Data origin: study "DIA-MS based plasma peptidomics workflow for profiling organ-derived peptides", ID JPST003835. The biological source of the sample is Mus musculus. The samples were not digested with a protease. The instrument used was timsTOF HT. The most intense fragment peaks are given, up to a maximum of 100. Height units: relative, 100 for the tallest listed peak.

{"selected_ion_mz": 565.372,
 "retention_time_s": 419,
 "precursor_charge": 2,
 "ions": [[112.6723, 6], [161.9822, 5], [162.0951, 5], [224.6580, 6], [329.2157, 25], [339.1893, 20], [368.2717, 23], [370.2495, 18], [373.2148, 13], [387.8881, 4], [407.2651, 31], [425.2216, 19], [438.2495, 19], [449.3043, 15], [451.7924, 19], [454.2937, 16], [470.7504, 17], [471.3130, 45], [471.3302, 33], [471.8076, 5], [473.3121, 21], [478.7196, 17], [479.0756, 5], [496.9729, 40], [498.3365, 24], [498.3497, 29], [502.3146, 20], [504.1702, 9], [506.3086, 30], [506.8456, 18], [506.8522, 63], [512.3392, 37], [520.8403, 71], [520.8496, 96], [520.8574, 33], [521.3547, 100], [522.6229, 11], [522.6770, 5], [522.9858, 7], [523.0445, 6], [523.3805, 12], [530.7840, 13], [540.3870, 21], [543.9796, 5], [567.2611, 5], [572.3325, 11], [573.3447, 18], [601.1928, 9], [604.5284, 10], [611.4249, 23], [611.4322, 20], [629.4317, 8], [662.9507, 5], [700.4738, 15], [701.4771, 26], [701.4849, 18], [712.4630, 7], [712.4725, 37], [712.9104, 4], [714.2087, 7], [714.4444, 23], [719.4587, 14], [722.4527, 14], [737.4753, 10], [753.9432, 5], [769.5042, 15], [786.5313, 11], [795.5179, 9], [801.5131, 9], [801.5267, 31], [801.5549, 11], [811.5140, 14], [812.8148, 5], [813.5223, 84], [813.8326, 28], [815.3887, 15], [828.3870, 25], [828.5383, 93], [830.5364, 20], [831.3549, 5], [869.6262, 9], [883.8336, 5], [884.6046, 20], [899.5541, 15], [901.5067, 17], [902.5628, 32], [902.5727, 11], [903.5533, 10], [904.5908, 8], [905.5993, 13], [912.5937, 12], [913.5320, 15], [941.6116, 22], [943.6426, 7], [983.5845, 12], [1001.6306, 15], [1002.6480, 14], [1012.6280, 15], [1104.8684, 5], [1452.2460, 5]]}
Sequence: KVTTAAKKLVA
Chance of being right: 99%
Also possible: n/a
PTMs: none
Molecular formula: C51H96N14O14
Theoretical neutral mass: 1128.7230 Da
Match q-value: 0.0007
Peak labels: 329.22 -> b3; 451.79 -> y9(2+); 471.31 -> b9(2+); 512.34 -> b10-NH3(2+); 520.84 -> b10(2+); 572.33 -> b6; 629.43 -> y6; 700.47 -> y7; 801.51 -> y8; 811.51 -> b8-NH3; 828.54 -> b8; 902.56 -> y9; 941.61 -> b9; 1001.63 -> y10